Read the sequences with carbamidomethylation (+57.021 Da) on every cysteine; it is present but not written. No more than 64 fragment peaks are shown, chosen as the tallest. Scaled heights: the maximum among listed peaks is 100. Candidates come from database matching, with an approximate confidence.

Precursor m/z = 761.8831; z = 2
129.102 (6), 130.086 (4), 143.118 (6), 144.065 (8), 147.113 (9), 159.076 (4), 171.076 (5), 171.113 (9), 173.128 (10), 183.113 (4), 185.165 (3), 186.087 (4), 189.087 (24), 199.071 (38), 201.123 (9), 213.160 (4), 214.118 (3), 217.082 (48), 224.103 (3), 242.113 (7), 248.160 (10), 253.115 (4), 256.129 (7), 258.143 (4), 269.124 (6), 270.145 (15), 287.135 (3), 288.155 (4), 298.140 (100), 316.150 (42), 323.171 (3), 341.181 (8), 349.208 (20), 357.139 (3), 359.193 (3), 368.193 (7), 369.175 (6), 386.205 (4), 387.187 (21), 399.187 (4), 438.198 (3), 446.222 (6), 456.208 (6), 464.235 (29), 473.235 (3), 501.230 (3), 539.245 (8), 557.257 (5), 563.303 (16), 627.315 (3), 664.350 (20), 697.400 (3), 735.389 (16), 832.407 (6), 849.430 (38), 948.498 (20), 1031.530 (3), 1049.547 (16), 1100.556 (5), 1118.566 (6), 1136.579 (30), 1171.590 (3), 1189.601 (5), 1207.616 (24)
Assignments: 147.113 = y1 | 248.160 = y2 | 349.208 = y3 | 464.235 = y4 | 563.303 = y5 | 664.350 = y6 | 735.389 = y7 | 849.430 = y8 | 948.498 = y9 | 1049.547 = y10 | 1136.579 = y11 | 1207.616 = y12 | 217.082 = b2 | 316.150 = b3 | 387.187 = b4 | 129.102 = y1-H2O | 130.086 = y1-NH3 | 446.222 = y4-H2O | 359.193 = y7-H2O++ | 832.407 = y8-NH3 | 1031.530 = y10-H2O | 1118.566 = y11-H2O | 1189.601 = y12-H2O | 199.071 = b2-H2O | 298.140 = b3-H2O | 369.175 = b4-H2O | 456.208 = b5-H2O | 557.257 = b6-H2O | 189.087 = a2 | 288.155 = a3 | 143.118 = internal-VA-CO | 159.076 = internal-AS | 171.113 = internal-VA | 173.128 = internal-TV-CO | 183.113 = internal-TV-H2O | 186.087 = internal-NA | 201.123 = internal-TV | 214.118 = internal-VN | 258.143 = internal-VAS | 269.124 = internal-NAT-H2O | 287.135 = internal-NAT | 386.205 = internal-TVNA
Likeliest peptide: DTVASTVNATVDTTK
P(correct): 99%
Modifications: none
Chemical formula: C62H107N17O27
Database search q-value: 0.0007
Order not fixed by the main ion series: D1-T2

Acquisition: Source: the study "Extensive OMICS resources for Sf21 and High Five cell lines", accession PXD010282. Species in the dataset: Spodoptera frugiperda and Trichoplusia ni. The sample: strain: Sf21; material: cells; extract: tryptic peptides, high pH reversed-phase prefractionated; method: MaxQuant Andromeda peak list, HCD FTMS. The sample was digested using trypsin. Fragment peaks have been charge-reduced to 1+ wherever their charge could be determined.